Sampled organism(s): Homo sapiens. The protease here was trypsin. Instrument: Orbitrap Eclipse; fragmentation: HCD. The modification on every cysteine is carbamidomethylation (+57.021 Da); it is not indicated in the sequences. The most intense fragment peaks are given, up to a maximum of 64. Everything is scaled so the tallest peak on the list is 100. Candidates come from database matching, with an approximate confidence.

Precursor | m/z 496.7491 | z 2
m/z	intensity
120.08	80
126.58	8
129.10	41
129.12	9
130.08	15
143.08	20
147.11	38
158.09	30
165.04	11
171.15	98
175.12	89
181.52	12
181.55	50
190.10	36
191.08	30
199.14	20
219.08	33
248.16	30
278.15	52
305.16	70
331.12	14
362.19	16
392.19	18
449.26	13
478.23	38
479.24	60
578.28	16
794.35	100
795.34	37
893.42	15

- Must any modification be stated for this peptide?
  No, none.

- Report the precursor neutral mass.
  (m/z − 1.00728) × 2 = 991.484 Da.

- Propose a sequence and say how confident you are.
  1) VVSETNDTK	confident

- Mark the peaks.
  y1-H2O (129.10) | y1-NH3 (130.08) | y1 (147.11) | a2 (171.15) | b2 (199.14) | y2 (248.16) | int. TND (331.12) | y5 (578.28) | y7 (794.35) | y8 (893.42)

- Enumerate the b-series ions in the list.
  b2.

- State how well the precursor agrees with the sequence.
  The m/z calculates to 496.7484, so the error is +1.5 ppm.